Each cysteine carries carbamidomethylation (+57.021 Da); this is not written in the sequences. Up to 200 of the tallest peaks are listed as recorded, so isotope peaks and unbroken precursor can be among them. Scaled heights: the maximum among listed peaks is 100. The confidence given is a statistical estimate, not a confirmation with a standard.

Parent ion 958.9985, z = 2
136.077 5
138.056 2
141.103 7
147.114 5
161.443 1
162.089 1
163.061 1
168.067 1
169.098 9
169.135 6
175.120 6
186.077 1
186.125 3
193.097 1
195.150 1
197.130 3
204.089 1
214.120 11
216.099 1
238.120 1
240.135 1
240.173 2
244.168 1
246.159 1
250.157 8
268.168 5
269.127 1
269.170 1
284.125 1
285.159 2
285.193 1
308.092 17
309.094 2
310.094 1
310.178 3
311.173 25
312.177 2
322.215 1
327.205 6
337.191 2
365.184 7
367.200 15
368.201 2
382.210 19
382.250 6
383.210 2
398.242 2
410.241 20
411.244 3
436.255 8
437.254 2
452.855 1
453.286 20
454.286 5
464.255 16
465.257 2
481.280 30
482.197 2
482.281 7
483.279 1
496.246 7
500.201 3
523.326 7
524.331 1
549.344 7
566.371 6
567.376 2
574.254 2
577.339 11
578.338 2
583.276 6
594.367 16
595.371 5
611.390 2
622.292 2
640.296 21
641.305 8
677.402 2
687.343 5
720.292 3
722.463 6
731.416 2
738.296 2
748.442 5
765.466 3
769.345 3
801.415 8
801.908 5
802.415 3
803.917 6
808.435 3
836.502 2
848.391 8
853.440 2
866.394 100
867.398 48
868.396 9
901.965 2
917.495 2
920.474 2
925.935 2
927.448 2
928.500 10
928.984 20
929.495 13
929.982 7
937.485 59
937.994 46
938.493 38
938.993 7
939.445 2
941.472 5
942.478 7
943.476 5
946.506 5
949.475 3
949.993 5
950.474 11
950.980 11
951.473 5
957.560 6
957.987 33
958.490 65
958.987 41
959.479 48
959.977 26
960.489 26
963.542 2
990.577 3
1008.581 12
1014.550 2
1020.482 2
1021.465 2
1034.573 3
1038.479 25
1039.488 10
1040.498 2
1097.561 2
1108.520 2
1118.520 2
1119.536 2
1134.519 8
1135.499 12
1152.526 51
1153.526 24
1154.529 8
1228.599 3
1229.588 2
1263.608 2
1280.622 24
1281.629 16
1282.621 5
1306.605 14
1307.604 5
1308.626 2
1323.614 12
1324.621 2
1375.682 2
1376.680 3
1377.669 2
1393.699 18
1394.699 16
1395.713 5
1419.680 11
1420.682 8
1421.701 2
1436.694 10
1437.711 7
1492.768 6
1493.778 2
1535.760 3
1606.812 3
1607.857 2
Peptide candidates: unassigned

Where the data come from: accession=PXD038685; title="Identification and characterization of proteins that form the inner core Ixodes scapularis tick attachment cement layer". Organisms in this study: Ixodes scapularis and Oryctolagus cuniculus. Sample details: extract: urea protein extract, trypsin digest. Digest: trypsin. Data acquired on Q Exactive HF.